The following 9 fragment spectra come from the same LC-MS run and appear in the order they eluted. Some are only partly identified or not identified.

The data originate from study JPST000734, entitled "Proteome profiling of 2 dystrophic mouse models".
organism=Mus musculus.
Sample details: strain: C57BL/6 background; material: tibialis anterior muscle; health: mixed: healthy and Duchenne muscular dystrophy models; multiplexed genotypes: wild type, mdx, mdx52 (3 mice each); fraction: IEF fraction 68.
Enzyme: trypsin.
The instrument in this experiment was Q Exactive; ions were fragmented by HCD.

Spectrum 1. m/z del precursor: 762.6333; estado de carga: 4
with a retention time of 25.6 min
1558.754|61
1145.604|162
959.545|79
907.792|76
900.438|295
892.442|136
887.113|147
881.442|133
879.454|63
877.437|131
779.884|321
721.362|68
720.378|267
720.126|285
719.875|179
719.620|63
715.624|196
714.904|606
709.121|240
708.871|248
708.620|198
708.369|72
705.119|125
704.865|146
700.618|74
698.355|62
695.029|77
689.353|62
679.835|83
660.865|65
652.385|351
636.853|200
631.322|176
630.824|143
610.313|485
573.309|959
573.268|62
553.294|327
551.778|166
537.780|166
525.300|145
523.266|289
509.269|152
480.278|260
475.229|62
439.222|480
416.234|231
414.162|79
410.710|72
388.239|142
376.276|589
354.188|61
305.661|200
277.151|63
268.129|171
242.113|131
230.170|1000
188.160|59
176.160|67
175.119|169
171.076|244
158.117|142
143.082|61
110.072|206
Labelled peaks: {"175.119": "y1 +R", "959.545": "y7", "480.278": "y7^2", "1145.604": "y9 +GE", "573.309": "y9^2", "416.234": "b2 +[+229.1629]-GE", "553.294": "b3 +H", "277.151": "b3^2", "610.313": "b4 +G", "305.661": "b4^2", "354.188": "b5^2 +P", "410.710": "b6^2 +P[+15.9949]", "877.437": "b7 +G", "439.222": "b7^2", "523.266": "b9^2 +PA", "551.778": "b10^2 +G", "689.353": "b5-H2O", "388.239": "a2", "525.300": "a3", "242.113": "int(P[+15.9949]GA)", "268.129": "int(GPP[+15.9949])", "414.162": "int(NGEP[+15.9949])", "110.072": "immonium H", "230.170": "cleaved tag"}
Candidates, best first: {"[+229.1629]-GEHGPP[+15.9949]GPAGFP[+15.9949]GAP[+15.9949]GQNGEP[+15.9949]GAK[+229.1629]GER": "40%", "none of these": "60%"}
Observed mass: 3046.504 Da

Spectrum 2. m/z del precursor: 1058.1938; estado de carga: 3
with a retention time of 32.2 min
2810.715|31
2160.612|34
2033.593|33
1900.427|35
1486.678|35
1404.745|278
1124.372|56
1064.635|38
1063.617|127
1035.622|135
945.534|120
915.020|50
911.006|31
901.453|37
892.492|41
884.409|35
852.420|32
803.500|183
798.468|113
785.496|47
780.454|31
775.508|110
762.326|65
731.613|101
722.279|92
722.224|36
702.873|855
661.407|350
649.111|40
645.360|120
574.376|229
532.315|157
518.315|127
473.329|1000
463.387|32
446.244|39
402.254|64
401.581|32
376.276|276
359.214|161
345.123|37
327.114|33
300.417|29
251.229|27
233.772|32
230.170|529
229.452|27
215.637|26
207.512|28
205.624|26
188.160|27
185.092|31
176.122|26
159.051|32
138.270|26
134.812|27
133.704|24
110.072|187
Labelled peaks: {"376.276": "y1 +K[+229.1629]", "473.329": "y2 +P", "574.376": "y3 +T", "661.407": "y4 +S", "798.468": "y5 +H", "945.534": "y6 +F", "884.409": "y13^2", "359.214": "b1 +[+229.1629]-E", "446.244": "b2 +S", "803.500": "b3 +K[+229.1629]", "402.254": "b3^2", "1063.617": "b5 +PY", "532.315": "b5^2", "645.360": "b7^2 +PE", "1404.745": "b8 +D", "702.873": "b8^2", "780.454": "y5-H2O", "852.420": "y13-CH4SO^2", "785.496": "b3-H2O", "775.508": "a3", "1035.622": "a5", "185.092": "int(PS)", "327.114": "int(PSC[+57.0215]-H2O)", "345.123": "int(PSC[+57.0215])", "110.072": "immonium H", "230.170": "cleaved tag"}
Candidates, best first: {"[+229.1629]-ESK[+229.1629]PYPEDPSC[+57.0215]TM[+15.9949]TEFHSTPK[+229.1629] as its M+1 isotope": "90%", "[+229.1629]-ESK[+229.1629]PYPEDP[+15.9949]SC[+57.0215]TMTEFHSTPK[+229.1629] as its M+1 isotope": "10%"}
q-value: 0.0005; Protein's organism: Mus musculus; Observed mass: 3171.560 Da (M+1 peak); Stretches of unproven order: P4-Y5, P6-E7, P9-E15

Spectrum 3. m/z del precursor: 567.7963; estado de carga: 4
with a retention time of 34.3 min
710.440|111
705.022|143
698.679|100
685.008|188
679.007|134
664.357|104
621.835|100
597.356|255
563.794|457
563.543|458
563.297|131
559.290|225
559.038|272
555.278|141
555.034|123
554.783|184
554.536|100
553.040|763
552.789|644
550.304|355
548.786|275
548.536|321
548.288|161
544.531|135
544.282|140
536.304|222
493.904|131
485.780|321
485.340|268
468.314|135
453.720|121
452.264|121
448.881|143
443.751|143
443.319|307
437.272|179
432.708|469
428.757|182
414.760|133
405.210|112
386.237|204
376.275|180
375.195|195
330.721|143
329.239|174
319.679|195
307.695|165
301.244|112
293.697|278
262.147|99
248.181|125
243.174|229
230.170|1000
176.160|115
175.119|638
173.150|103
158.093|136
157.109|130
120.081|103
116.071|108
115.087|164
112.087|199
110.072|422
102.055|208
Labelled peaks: {"175.119": "y1 +R", "330.721": "y3^2 +QK[+229.1629]", "329.239": "b1 +[+229.1629]-V", "485.340": "b2 +R", "243.174": "b2^2", "307.695": "b3^2 +E", "428.757": "b5^2 +LE", "485.780": "b6^2 +N", "550.304": "b7^2 +E", "664.357": "b9^2 +VE", "157.109": "y1-H2O", "158.093": "y1-NH3", "405.210": "y4-H2O^2", "468.314": "b2-NH3", "597.356": "b3-NH3", "710.440": "b4-NH3", "301.244": "a1", "563.297": "parent-H2O^4", "563.543": "parent-NH3^4", "102.055": "immonium E", "112.087": "immonium R-NH3", "230.170": "cleaved tag", "563.794": "parent-NH3^4 13C"}
Candidates, best first: {"[+229.1629]-VRELENEVENEQK[+229.1629]R and a calcium ion in place of two protons (+37.947 Da), position not fixed by the fragments": "90%"}
Protein's organism: Mus musculus; Observed mass: 2267.156 Da

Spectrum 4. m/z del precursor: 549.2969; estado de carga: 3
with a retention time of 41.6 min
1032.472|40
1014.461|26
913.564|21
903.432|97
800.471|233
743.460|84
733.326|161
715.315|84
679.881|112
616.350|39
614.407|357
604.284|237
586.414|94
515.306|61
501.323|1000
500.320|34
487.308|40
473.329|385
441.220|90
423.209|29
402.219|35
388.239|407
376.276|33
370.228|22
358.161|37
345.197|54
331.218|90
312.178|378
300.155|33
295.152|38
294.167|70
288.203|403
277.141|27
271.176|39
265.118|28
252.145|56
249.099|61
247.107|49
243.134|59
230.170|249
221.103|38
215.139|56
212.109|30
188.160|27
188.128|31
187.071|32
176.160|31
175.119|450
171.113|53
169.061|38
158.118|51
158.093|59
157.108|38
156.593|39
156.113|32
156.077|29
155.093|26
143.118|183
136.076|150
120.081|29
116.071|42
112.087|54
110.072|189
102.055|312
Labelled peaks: {"175.119": "y1 +R", "312.178": "y2 +H", "156.593": "y2^2", "441.220": "y3 +E", "604.284": "y4 +Y", "733.326": "y5 +E", "903.432": "y7 +GL", "1032.472": "y8 +E", "331.218": "b1 +[+229.1629]-T", "388.239": "b2 +G", "501.323": "b3 +L", "614.407": "b4 +I", "800.471": "b6 +EG", "913.564": "b7 +L", "157.108": "y1-H2O", "158.093": "y1-NH3", "294.167": "y2-H2O", "295.152": "y2-NH3", "423.209": "y3-H2O", "212.109": "y3-H2O^2", "715.315": "y5-H2O", "358.161": "y5-H2O^2", "1014.461": "y8-H2O", "370.228": "b2-H2O", "473.329": "a3", "586.414": "a4", "143.118": "int(GL-CO)", "169.061": "int(EG-H2O)", "171.113": "int(GL)", "187.071": "int(EG)", "215.139": "int(IE-CO)", "243.134": "int(IE)", "300.155": "int(IEG)", "102.055": "immonium E", "110.072": "immonium H", "112.087": "immonium R-NH3", "136.076": "immonium Y", "230.170": "cleaved tag"}
Candidates, best first: {"[+229.1629]-TGLIEGLEYEHR": "99%"}
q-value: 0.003; Protein's organism: Mus musculus; Observed mass: 1644.869 Da; Peptide ends: one end was not made by the enzyme; Stretches of unproven order: none

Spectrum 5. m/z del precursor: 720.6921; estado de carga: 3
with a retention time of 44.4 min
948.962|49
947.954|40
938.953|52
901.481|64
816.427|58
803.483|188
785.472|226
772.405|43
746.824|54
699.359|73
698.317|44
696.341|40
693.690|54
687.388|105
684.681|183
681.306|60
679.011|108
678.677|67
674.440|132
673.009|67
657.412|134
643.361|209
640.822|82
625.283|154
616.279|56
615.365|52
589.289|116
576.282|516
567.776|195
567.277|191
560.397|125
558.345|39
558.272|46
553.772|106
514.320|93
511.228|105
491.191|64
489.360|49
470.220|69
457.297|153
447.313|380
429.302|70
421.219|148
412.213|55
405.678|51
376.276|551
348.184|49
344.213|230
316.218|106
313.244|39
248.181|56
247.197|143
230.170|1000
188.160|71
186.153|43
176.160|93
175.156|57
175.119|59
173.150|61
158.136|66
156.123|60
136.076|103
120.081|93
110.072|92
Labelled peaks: {"376.276": "y1 +K[+229.1629]", "447.313": "y2 +A", "560.397": "y3 +I", "674.440": "y4 +N", "421.219": "y5^2 +E[+37.9469]", "344.213": "b1 +[+229.1629]-N", "457.297": "b2 +L", "558.345": "b3 +T", "687.388": "b4 +E", "816.427": "b5 +E", "657.412": "y4-NH3", "412.213": "y5-H2O^2", "470.220": "y6-NH3^2", "316.218": "a1", "429.302": "a2", "699.359": "parent-CH4SO^3", "230.170": "cleaved tag"}
Candidates, best first: {"[+229.1629]-NLTEEM[+15.9949]AGLDENIAK[+229.1629] with a calcium ion in place of two protons (+37.947 Da); the site is not settled": "90%"}
Observed mass: 2159.054 Da

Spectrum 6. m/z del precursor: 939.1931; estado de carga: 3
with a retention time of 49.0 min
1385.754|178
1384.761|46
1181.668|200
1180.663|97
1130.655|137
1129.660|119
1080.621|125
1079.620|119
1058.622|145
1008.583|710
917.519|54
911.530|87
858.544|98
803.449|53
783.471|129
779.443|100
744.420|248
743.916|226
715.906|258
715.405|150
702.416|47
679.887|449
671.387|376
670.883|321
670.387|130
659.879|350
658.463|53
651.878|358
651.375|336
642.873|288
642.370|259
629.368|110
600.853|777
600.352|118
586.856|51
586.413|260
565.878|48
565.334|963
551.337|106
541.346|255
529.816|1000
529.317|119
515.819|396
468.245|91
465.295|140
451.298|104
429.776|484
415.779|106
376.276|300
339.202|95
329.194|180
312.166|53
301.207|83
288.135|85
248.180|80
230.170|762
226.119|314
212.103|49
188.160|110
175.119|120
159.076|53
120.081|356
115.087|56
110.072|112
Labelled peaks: {"175.119": "y1 +R", "329.194": "y3 +GP", "541.346": "y5 +LV", "670.387": "y6 +E", "783.471": "y7 +I", "911.530": "y8 +Q", "1008.583": "y9 +P", "1079.620": "y10 +A", "1180.663": "y11 +T", "1384.761": "y13 +GF", "301.207": "b1 +[+229.1629]-A", "658.463": "b2 +K[+229.1629]", "858.544": "b4 +AE", "429.776": "b4^2", "465.295": "b5^2 +A", "1058.622": "b6 +E", "529.816": "b6^2", "1129.660": "b7 +A", "565.334": "b7^2", "600.853": "b8^2 +A", "651.375": "b9^2 +T", "679.887": "b10^2 +G", "715.405": "b11^2 +A", "743.916": "b12^2 +G", "312.166": "y3-NH3", "642.370": "b9-H2O^2", "670.883": "b10-H2O^2", "159.076": "int(TG)", "226.119": "int(PQ)", "339.202": "int(PQI)", "468.245": "int(PQIE)", "120.081": "immonium F", "230.170": "cleaved tag", "642.873": "b9-H2O^2 13C", "651.878": "b9^2 13C", "671.387": "b10-H2O^2 13C", "715.906": "b11^2 13C", "744.420": "b12^2 13C", "1080.621": "y10 13C", "1130.655": "b7 13C", "1181.668": "y11 13C", "1385.754": "y13 13C"}
Candidates, best first: {"[+229.1629]-AK[+229.1629]AEAEAATGAGFTAPQIELVGPR as its M+2 isotope": "50%", "[+229.1629]-AK[+229.1629]AEAEAATGAGFTAPQLELVGPR as its M+2 isotope": "50%"}
Observed mass: 2814.557 Da (M+2 peak)

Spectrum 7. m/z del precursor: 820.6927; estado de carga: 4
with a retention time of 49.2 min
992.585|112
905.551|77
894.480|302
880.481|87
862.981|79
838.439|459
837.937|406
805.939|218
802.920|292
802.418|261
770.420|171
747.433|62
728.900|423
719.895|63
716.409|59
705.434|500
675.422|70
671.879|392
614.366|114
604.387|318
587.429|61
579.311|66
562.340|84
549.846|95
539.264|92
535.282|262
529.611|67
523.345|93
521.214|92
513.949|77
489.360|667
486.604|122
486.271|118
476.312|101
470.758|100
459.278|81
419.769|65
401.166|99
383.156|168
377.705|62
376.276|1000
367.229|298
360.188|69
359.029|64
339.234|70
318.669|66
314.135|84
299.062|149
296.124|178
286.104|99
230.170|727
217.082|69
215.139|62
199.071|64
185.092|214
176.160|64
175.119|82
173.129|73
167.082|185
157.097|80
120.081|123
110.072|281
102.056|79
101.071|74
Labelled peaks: {"376.276": "y1 +K[+229.1629]", "489.360": "y2 +L", "604.387": "y3 +D", "705.434": "y4 +T", "905.551": "y6 +SL", "992.585": "y7 +S", "587.429": "b1 +[+229.1629]-K[+229.1629]", "419.769": "b3^2 +HN", "476.312": "b4^2 +L", "549.846": "b5^2 +F", "614.366": "b6^2 +E", "671.879": "b7^2 +D", "728.900": "b8^2 +N", "486.271": "b8^3", "802.418": "b9^2 +M[+15.9949]", "535.282": "b9^3", "837.937": "b10^2 +A", "894.480": "b11^2 +L", "719.895": "b8-H2O^2", "157.097": "int(PS-CO)", "167.082": "int(PS-H2O)", "185.092": "int(PS)", "199.071": "int(SE-H2O)", "215.139": "int(LT)", "217.082": "int(SE)", "296.124": "int(PSE-H2O)", "314.135": "int(PSE)", "401.166": "int(PSES)", "102.056": "immonium E", "110.072": "immonium H", "120.081": "immonium F", "230.170": "cleaved tag", "486.604": "b8^3 13C", "802.920": "b9^2 13C", "838.439": "b10^2 13C"}
Candidates, best first: {"[+229.1629]-K[+229.1629]HNLFEDNM[+15.9949]ALPSESVSSLTDLK[+229.1629] as its M+1 isotope": "99%"}
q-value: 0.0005; Protein's organism: Mus musculus; Observed mass: 3278.742 Da (M+1 peak); Stretches of unproven order: H2-N3, P12-V16, S18-L19

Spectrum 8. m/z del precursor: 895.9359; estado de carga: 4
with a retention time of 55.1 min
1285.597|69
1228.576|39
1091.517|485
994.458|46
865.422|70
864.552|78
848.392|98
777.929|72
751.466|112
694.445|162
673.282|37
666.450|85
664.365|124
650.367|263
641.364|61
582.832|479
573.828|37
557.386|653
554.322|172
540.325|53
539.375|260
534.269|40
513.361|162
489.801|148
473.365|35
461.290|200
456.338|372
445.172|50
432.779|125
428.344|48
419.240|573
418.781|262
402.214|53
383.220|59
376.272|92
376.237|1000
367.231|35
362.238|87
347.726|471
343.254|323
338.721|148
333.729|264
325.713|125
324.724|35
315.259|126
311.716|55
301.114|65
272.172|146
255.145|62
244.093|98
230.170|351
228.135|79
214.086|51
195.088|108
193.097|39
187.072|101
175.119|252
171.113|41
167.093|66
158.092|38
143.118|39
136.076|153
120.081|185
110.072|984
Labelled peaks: {"175.119": "y1 +R", "272.172": "y2 +P", "419.240": "y3 +F", "534.269": "y4 +D", "865.422": "y6 +W[+31.9898]L", "994.458": "y7 +E", "1091.517": "y8 +P", "1228.576": "y9 +H", "1285.597": "y10 +G", "343.254": "b1 +[+229.1629]-L", "456.338": "b2 +I", "557.386": "b3 +T", "694.445": "b4 +H", "347.726": "b4^2", "751.466": "b5 +G", "376.237": "b5^2", "864.552": "b6 +L", "432.779": "b6^2", "461.290": "b7^2 +G", "489.801": "b8^2 +G", "554.322": "b9^2 +E", "582.832": "b10^2 +G", "664.365": "b11^2 +Y", "777.929": "b13^2 +LN", "158.092": "y1-NH3", "255.145": "y2-NH3", "402.214": "y3-NH3", "848.392": "y6-NH3", "539.375": "b3-H2O", "338.721": "b4-H2O^2", "367.231": "b5-H2O^2", "573.828": "b10-H2O^2", "315.259": "a1", "428.344": "a2", "666.450": "a4", "143.118": "int(GL-CO)", "167.093": "int(HG-CO)", "171.113": "int(GL)", "187.072": "int(GE)", "195.088": "int(HG)", "228.135": "int(LN)", "244.093": "int(NE)", "301.114": "int(GNE)", "445.172": "int(PEW[+31.9898])", "673.282": "int(PEW[+31.9898]LD)", "110.072": "immonium H", "120.081": "immonium F", "136.076": "immonium Y", "230.170": "cleaved tag"}
Candidates, best first: {"[+229.1629]-LITHGLGGEGYLNFM[+15.9949]GNEFGHPEW[+31.9898]LDFPR": "85%", "none of these": "15%"}
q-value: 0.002; Observed mass: 3579.714 Da; Stretches of unproven order: L12-N13, F14-F19, W24-L25

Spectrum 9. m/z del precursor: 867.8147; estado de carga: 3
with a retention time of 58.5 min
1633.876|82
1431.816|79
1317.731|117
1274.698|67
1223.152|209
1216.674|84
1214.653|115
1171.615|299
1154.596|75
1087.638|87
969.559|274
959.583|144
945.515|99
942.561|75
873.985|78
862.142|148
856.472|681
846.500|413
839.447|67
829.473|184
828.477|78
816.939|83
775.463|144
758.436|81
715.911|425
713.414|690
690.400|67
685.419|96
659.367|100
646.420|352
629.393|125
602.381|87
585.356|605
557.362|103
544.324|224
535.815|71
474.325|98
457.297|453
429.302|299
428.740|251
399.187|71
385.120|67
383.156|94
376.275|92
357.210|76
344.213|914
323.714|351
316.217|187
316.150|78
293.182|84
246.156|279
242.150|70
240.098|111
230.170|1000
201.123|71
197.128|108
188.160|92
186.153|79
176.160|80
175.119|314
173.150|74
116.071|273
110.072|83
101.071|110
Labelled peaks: {"175.119": "y1 +R", "646.420": "y4 +GGK[+229.1629]", "323.714": "y4^2", "775.463": "y5 +E", "846.500": "y6 +A", "959.583": "y7 +I", "1087.638": "y8 +Q", "544.324": "y8^2", "1216.674": "y9 +E", "1317.731": "y10 +T", "659.367": "y10^2", "715.911": "y11^2 +L", "816.939": "y13^2 +SD", "344.213": "b1 +[+229.1629]-N", "457.297": "b2 +L", "585.356": "b3 +Q", "713.414": "b4 +Q", "856.472": "b5 +E[+14.0157]", "969.559": "b6 +I", "1171.615": "b8 +SD", "629.393": "y4-NH3", "758.436": "y5-NH3", "829.473": "y6-NH3", "942.561": "y7-NH3", "535.815": "y8-NH3^2", "839.447": "b5-NH3", "1154.596": "b8-NH3", "316.217": "a1", "429.302": "a2", "557.362": "a3", "685.419": "a4", "828.477": "a5", "862.142": "parent-NH3^3", "201.123": "int(IS)", "242.150": "int(LQ)", "316.150": "int(ISD)", "101.071": "immonium Q", "230.170": "cleaved tag"}
Candidates, best first: {"[+229.1629]-NLQQE[+14.0157]ISDLTEQIAEGGK[+229.1629]R": "90%"}
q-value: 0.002; Observed mass: 2600.422 Da; Stretches of unproven order: S7-D8, G16-K18